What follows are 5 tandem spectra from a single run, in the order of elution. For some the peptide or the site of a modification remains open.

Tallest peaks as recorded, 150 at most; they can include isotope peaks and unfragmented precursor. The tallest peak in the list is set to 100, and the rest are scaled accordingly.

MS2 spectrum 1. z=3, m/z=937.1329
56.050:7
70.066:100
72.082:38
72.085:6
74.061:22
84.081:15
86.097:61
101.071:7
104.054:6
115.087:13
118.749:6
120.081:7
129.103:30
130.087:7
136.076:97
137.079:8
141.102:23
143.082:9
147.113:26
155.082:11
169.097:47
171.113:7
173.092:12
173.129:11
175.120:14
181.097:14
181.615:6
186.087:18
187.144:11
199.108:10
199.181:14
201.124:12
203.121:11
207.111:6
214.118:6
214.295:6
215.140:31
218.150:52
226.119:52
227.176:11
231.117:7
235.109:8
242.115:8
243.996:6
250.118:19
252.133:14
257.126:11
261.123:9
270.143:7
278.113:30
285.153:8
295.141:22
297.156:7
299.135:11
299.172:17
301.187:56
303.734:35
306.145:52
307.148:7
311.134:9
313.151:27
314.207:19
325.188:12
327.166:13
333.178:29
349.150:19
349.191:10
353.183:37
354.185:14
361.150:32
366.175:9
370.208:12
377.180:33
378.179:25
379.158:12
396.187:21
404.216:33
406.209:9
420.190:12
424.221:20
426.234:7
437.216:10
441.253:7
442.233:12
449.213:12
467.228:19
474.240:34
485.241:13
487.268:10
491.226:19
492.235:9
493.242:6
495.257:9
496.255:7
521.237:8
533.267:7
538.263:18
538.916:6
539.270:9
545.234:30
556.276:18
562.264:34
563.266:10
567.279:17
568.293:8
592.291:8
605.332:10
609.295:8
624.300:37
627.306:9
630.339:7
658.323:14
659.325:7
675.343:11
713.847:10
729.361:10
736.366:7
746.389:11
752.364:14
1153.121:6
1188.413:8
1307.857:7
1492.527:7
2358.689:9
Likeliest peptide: AAYANALANPTATAPAGSTAATVQGYADAK selected as M+1
Confidence: 90%
Calculated monoisotopic mass: 2807.3726 Da; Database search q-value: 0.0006; Taxon: Fructobacillus tropaeoli
Matched peaks: 70.07: immonium P; 136.08: immonium Y; 86.10: immonium L/I; 306.15: b3; 226.12: PAG internal; 218.15: y2; 72.08: immonium V; 624.30: y6; 562.26: b6; 404.22: y4; 377.18: b4; 129.10: y1-H2O; 545.23: b6-NH3; 333.18: y3; 313.15: NPT internal; 147.11: y1; 74.06: y1++; 295.14: NPT-H2O internal; 349.15: YAN internal; 491.23: b5; 299.17: NAL internal; 567.28: y5; 84.08: immonium K-NH3; 752.36: y7; 252.13: PTA-H2O internal; 658.32: b7-NH3; 115.09: a2; 370.21: ANAL internal; 442.23: PTATA internal; 201.12: y2-NH3; 420.19: AYAN internal; 257.13: ANA internal; 675.34: b7; 746.39: b8; 563.27: b6 M+1; 729.36: b8-NH3; 143.08: b2; 137.08: immonium Y M+1; 297.16: APAG internal; 130.09: y1-NH3; 101.07: immonium Q; 307.15: b3 M+1; 659.33: b7-NH3 M+1; 270.14: PTA internal

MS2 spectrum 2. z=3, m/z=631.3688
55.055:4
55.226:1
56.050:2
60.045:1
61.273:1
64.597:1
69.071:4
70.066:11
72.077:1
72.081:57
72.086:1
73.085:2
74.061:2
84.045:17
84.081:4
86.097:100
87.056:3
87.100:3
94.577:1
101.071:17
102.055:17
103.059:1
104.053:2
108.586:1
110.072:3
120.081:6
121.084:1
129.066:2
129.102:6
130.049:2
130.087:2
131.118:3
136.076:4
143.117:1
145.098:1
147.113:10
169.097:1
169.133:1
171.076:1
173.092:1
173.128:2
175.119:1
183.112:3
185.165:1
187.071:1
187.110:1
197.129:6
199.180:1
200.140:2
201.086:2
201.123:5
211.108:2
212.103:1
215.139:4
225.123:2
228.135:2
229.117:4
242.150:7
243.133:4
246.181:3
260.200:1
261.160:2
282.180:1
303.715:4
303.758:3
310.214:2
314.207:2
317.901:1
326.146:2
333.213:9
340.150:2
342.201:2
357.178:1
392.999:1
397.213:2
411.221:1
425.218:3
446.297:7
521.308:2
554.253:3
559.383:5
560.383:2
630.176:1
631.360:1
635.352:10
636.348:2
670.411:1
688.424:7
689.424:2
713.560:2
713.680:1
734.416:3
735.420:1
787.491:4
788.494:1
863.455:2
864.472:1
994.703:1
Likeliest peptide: VPLPNNVEIQVEILSVK selected as M+1
Confidence: 99%
Calculated monoisotopic mass: 1890.0826 Da; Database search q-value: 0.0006; Taxon: Fructobacillus tropaeoli
Matched peaks: 86.10: immonium L/I; 72.08: immonium V; 101.07: immonium Q; 84.05: immonium E-H2O; 102.06: immonium E; 70.07: immonium P; 147.11: y1; 635.35: b6; 333.21: y3; 688.42: y6; 446.30: y4; 242.15: IQ internal; 197.13: b2; 129.10: y1-H2O; 201.12: LS internal; 559.38: y5; 229.12: VE internal; 84.08: immonium K-NH3; 243.13: EI internal; 215.14: y4-NH3++; 787.49: y7; 87.10: immonium L/I M+1; 183.11: LS-H2O internal; 87.06: immonium N; 246.18: y2; 734.42: b7; 554.25: PNNVE internal; 425.22: PNNV internal; 225.12: EI-H2O internal; 173.13: LS-CO internal; 130.09: y1-NH3; 326.15: PNN internal; 689.42: y6 M+1; 342.20: VEI internal; 863.46: b8; 200.14: QV-CO internal; 228.14: QV internal; 521.31: b5; 560.38: y5 M+1; 74.06: y1++; 310.21: b3; 73.09: immonium V M+1; 314.21: ILS internal; 211.11: VE-H2O internal; 735.42: b7 M+1; 212.10: PN internal; 169.13: a2; 187.11: SV internal; 788.49: y7 M+1; 103.06: immonium E M+1; 670.41: y6-H2O; 169.10: SV-H2O internal; 357.18: QVE internal; 60.05: immonium S

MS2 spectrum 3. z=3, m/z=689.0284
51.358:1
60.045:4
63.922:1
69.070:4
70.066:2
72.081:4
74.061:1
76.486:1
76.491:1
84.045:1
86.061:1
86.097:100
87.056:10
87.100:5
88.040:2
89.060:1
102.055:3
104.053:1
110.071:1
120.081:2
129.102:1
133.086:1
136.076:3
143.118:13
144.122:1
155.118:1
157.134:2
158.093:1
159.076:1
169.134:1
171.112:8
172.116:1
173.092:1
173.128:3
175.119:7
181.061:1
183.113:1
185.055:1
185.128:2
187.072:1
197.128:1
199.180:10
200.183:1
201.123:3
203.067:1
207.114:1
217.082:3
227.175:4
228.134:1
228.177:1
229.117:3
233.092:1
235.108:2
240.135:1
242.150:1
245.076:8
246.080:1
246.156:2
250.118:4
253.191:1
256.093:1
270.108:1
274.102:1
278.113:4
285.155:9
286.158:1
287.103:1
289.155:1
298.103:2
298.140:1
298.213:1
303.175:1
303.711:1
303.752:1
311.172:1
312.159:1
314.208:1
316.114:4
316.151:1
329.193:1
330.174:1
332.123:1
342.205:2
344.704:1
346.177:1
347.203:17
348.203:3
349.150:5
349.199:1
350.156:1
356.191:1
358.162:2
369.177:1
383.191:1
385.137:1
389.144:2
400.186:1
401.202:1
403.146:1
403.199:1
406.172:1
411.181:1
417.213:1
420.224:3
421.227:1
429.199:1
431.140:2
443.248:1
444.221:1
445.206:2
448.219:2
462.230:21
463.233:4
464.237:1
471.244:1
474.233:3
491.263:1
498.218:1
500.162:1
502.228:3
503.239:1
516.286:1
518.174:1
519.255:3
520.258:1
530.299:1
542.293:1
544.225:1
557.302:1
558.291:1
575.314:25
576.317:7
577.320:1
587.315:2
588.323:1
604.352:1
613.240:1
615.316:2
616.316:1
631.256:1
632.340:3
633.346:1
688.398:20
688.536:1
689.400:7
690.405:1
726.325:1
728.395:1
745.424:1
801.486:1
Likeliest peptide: GLNYALIDEADSILIDTAR selected as M+2
Confidence: 99%
Calculated monoisotopic mass: 2062.0582 Da; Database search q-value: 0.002; Taxon: Fructobacillus tropaeoli
Matched peaks: 86.10: immonium L/I; 575.31: y5; 462.23: y4; 347.20: y3; 143.12: a2; 199.18: LI-CO internal; 87.06: immonium N; 285.16: b3; 245.08: DE internal; 171.11: b2; 576.32: y5 M+1; 175.12: y1; 349.15: NYA internal; 87.10: immonium L/I M+1; 316.11: DEA internal; 463.23: y4 M+1; 278.11: NY internal; 227.18: LI internal; 60.05: immonium S; 250.12: NY-CO internal; 519.26: b5; 136.08: immonium Y; 173.13: SI-CO internal; 201.12: SI internal; 502.23: b5-NH3; 229.12: ID internal; 102.06: immonium E; 420.22: a4; 217.08: DT internal; 632.34: b6; 348.20: y3 M+1; 431.14: DEAD internal; 615.32: b6-NH3; 185.13: AL internal; 445.21: y4-NH3; 235.11: YA internal; 246.16: y2; 448.22: b4; 342.21: LID internal; 157.13: AL-CO internal; 88.04: immonium D; 358.16: IDE internal; 298.10: DEA-H2O internal; 228.13: LN internal; 84.05: immonium E-H2O; 200.18: LI-CO internal M+1; 491.26: a5; 286.16: b3 M+1; 577.32: y5 M+2; 801.49: y7; 330.17: y3-NH3; 429.20: IDEA internal; 298.14: DSI-H2O internal; 173.09: TA internal; 158.09: y1-NH3; 172.12: b2 M+1; 633.35: b6 M+1; 203.07: DS internal; 185.06: DS-H2O internal; 520.26: b5 M+1; 316.15: DSI internal; 256.09: ADS-H2O internal; 274.10: ADS internal; 616.32: b6-NH3 M+1; 298.21: ALI internal; 401.20: IDTA internal; 329.19: y3-H2O; 421.23: a4 M+1; 728.40: b7-NH3; 745.42: b7; 187.07: AD internal; 471.24: LIDE internal; 558.29: y5-NH3; 443.25: LIDT internal; 557.30: y5-H2O; 444.22: y4-H2O; 314.21: SIL internal; 74.06: immonium T; 144.12: a2 M+1; 183.11: SI-H2O internal; 159.08: AD-CO internal; 246.08: DE internal M+1; 228.18: LI internal M+1; 464.24: y4 M+2; 403.15: EADS internal; 350.16: NYA internal M+1; 207.11: YA-CO internal; 344.70: y6++

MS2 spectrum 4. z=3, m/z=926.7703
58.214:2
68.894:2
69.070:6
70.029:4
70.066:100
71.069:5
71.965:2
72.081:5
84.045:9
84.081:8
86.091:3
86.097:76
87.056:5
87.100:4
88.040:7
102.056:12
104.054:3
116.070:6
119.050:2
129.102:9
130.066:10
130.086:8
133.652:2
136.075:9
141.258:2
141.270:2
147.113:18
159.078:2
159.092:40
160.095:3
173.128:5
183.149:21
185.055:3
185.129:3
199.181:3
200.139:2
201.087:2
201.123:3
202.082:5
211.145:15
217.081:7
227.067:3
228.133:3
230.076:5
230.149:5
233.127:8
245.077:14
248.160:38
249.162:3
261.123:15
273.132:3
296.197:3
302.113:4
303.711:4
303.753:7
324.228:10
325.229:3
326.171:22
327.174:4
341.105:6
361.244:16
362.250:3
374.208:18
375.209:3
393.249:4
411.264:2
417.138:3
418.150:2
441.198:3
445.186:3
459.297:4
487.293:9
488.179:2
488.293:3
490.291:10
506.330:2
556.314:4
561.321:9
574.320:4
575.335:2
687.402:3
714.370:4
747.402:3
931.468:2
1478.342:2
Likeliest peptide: YPIISIEDPIDENNWDDWAEITK selected as M+2
Confidence: 40%
Runners-up: YPIISIEDPIDEN[Deamidated]NWDDWAEITK selected as M+1 30%; YPIISIEDPIDENN[Deamidated]WDDWAEITK selected as M+1 30%
The 1 Da shift has two readings: isotope or deamidation.
Taxon: Fructobacillus tropaeoli
Matched peaks, taking the likeliest candidate: 70.07: immonium P; 86.10: immonium L/I; 159.09: immonium W; 248.16: y2; 326.17: DPI internal; 183.15: PI-CO internal; 147.11: y1; 374.21: b3; 361.24: y3; 211.15: PI internal; 261.12: b2; 245.08: ED internal; 102.06: immonium E; 324.23: PII internal; 490.29: y4; 487.29: b4; 129.10: y1-H2O; 84.05: immonium E-H2O; 561.32: y5; 136.08: immonium Y; 130.09: y1-NH3; 84.08: immonium K-NH3; 233.13: a2; 88.04: immonium D; 217.08: ED-CO internal; 116.07: y2-NH3++; 87.06: immonium N; 173.13: IS-CO internal; 230.15: y2-H2O; 71.07: immonium P M+1; 459.30: a4; 87.10: immonium L/I M+1; 302.11: WD internal; 327.17: DPI internal M+1; 574.32: b5; 556.31: b5-H2O; 441.20: DPID internal; 227.07: ED-H2O internal; 747.40: y6; 325.23: PII internal M+1; 488.29: b4 M+1; 160.10: immonium W M+1; 417.14: WDD internal; 375.21: b3 M+1; 362.25: y3 M+1; 201.12: IS internal; 687.40: b6; 249.16: y2 M+1; 931.47: b8; 488.18: DDWA internal; 201.09: AE internal

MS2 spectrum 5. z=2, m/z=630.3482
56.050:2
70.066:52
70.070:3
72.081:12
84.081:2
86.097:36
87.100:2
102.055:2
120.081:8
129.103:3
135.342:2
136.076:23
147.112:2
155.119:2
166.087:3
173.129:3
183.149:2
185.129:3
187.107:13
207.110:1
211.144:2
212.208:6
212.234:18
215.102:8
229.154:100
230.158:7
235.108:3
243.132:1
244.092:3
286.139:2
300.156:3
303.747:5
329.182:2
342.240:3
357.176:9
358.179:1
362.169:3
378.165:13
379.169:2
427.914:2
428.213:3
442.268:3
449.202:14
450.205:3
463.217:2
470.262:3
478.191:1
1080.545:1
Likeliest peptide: DVYAIGDAILPL
Confidence: 55%
Matched peaks: 229.15: y2; 70.07: immonium P; 86.10: immonium L/I; 136.08: immonium Y; 449.20: b4; 378.17: b3; 187.11: a2; 72.08: immonium V; 357.18: AIGD internal; 215.10: b2; 230.16: y2 M+1; 342.24: y3; 300.16: DAI internal; 185.13: AI internal; 244.09: GDA internal; 235.11: YA internal; 450.21: b4 M+1; 211.14: y2-H2O; 286.14: IGD internal; 379.17: b3 M+1; 87.10: immonium L/I M+1; 207.11: YA-CO internal; 358.18: AIGD internal M+1

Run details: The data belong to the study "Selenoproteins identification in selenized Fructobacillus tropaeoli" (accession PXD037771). Organism of origin: Fructobacillus tropaeoli. The sample: strain: CRL 2034; material: cell-free extract; medium: MRSf; time: 24 h growth; extract: size-exclusion chromatography selenium peak fraction, trypsin digest. Proteins were proteolysed with trypsin. Fragmentation: HCD; instrument: Q Exactive HF.